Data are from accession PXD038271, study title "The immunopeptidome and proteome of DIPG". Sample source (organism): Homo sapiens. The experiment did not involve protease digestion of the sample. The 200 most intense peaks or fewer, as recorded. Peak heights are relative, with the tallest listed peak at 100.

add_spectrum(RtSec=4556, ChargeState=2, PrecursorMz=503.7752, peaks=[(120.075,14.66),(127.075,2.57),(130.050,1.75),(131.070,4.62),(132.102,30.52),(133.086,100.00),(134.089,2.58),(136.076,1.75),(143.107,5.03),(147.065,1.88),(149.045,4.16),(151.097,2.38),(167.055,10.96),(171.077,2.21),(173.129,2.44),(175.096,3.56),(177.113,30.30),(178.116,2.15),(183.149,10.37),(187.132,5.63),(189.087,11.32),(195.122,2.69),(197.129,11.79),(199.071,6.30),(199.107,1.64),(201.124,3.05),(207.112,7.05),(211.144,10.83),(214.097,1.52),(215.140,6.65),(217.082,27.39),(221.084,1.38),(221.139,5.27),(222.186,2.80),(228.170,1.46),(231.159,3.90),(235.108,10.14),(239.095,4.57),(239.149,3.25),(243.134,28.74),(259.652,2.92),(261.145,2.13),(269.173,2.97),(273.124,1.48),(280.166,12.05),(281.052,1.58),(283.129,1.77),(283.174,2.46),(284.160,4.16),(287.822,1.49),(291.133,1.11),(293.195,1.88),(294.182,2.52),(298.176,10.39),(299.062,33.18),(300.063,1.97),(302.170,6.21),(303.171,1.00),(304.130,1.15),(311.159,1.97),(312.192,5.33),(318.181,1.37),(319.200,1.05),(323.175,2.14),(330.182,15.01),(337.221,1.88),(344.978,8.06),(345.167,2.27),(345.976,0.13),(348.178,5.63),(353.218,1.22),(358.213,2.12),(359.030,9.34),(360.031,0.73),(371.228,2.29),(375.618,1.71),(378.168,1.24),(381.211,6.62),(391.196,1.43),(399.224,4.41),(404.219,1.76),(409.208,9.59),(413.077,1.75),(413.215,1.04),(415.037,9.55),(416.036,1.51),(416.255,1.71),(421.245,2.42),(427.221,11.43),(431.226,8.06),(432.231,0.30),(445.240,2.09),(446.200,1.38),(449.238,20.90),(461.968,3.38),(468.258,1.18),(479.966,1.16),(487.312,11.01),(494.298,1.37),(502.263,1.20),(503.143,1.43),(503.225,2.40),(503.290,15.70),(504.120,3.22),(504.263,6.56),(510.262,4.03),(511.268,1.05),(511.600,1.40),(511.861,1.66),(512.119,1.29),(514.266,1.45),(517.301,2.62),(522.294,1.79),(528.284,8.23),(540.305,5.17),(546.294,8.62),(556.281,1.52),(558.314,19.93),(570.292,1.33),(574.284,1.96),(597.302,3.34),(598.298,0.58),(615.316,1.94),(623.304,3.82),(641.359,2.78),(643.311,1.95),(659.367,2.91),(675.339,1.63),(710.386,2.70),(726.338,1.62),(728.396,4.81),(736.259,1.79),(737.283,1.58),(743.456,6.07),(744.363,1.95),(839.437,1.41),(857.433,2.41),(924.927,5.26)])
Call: FSITPLSEL (99%)
Modified residues: none
Protein: Condensin complex subunit 3 (NCAPG, Q9BPX3)
Taxon: Homo sapiens
Ion assignments: 132.102 -> y1, 261.145 -> y2, 348.178 -> y3, 558.314 -> y5, 235.108 -> b2, 449.238 -> b4, 546.294 -> b5, 243.134 -> y2-H2O, 540.305 -> y5-H2O, 330.182 -> b3-H2O, 431.226 -> b4-H2O, 528.284 -> b5-H2O, 641.359 -> b6-H2O, 728.396 -> b7-H2O, 857.433 -> b8-H2O, 207.112 -> a2, 421.245 -> a4, 280.166 -> int. PLS-H2O, 284.160 -> int. SIT-H2O, 294.182 -> int. ITP-H2O, 298.176 -> int. PLS, 302.170 -> int. SIT, 312.192 -> int. ITP, 399.224 -> int. SITP, 427.221 -> int. PLSE, 303.171 -> int. SIT 13C, 432.231 -> b4-H2O 13C